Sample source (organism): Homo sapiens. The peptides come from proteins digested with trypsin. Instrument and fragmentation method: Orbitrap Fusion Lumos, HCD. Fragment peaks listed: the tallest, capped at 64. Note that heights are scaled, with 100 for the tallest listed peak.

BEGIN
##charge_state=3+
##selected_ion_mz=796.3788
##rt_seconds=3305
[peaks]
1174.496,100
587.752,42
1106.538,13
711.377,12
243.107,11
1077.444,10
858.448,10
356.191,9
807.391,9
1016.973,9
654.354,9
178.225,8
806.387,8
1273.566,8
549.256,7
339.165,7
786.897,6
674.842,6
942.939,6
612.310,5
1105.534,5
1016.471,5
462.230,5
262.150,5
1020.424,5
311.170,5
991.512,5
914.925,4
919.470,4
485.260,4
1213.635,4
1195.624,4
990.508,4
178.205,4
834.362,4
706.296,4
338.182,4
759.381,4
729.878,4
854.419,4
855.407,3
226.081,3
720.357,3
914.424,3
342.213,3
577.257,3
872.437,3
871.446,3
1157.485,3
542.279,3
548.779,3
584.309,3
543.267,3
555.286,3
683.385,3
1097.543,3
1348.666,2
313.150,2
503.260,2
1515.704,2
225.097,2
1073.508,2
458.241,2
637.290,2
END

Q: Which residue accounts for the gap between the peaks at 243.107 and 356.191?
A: The gap comes to 113.084. The residue that fits is leucine or isoleucine (L/I), residue mass 113.084.

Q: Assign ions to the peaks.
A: 262.15 (y2 +SR) | 462.23 (y4 +AE) | 577.26 (y5 +D) | 706.30 (y6 +E) | 834.36 (y7 +Q) | 1020.42 (y9 +GE) | 1077.44 (y10 +G) | 1174.50 (y11 +P) | 587.75 (y11 2+) | 1273.57 (y12 +V) | 637.29 (y12 2+) | 1515.70 (y13 +K(gg)) | 914.42 (y16 2+ +PSQ) | 942.94 (y17 2+ +G) | 1016.47 (y18 2+ +F) | 243.11 (b2 +QN) | 356.19 (b3 +I) | 503.26 (b4 +F) | 1213.64 (b10) | 225.10 (b2-H2O) | 226.08 (b2-NH3) | 338.18 (b3-H2O) | 339.17 (b3-NH3) | 542.28 (b5-H2O) | 854.42 (b8-H2O) | 855.41 (b8-NH3) | 1097.54 (b9-NH3) | 548.78 (b9-H2O 2+) | 1195.62 (b10-H2O) | 311.17 (internal VPGG) | 313.15 (internal PSQ) | 342.21 (internal K(gg)V) | 555.29 (internal PSQK(gg)) | 654.35 (internal PSQK(gg)V) | 914.93 (y16 2+ iso1) | 1016.97 (y18 2+ iso1)

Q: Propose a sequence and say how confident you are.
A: {"QNIFGPSQK(gg)VPGGEQEDAESR": 0.99}

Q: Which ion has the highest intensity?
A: The annotation at m/z 1174.496 is y11, which stands for the last 11 residues (PGGEQEDAESR), charge 1+.

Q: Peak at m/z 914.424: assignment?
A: The annotation at m/z 914.424 is y16 2+, which stands for the last 16 residues (PSQKVPGGEQEDAESR), charge 2+.